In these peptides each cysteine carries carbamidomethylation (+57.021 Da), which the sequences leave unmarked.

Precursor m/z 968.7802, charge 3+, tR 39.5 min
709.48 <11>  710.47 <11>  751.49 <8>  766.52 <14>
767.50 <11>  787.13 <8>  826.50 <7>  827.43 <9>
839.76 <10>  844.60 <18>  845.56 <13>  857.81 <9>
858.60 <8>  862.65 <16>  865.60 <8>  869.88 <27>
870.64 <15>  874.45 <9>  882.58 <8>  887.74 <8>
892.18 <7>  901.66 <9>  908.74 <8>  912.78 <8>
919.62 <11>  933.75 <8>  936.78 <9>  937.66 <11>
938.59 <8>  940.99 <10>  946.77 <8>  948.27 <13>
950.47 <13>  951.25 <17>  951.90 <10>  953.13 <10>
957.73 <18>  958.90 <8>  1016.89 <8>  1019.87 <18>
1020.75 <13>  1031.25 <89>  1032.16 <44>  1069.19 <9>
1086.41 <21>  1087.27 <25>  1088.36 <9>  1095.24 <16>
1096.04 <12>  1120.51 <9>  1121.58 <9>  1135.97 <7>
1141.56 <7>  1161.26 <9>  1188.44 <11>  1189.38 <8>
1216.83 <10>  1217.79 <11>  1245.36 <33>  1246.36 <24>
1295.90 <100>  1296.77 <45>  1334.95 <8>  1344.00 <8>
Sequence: WQTGGWQPYIDAADQFSADEAAHLAR
Assignment confidence: 99%
Also possible: nothing close
Modified residues: none
Calculated mass: 2903.3263 Da
Share of listed intensity explained: 28%
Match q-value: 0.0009
Protein match: ESX-3 secretion system protein EccC3 (eccC3, P9WNA9)
Protein positions: 370-395
Neutral mass: 2903.319 Da
Peak annotations:
y14(2+): 751.49
b7-18: 826.50
y8: 882.58
y19(2+): 1031.25
y20(2+): 1095.24
y22(2+): 1216.83
y23(2+): 1245.36
y24(2+): 1295.90

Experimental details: Species: Mycobacterium tuberculosis variant bovis BCG. Experimental condition: strain: BCG; material: membrane vesicles; extract: SDS-PAGE in-gel tryptic digest. For digestion, trypsin was used. The mass spectrometer was LTQ Orbitrap Velos Pro. Expect fragment mass errors of up to 0.5 m/z.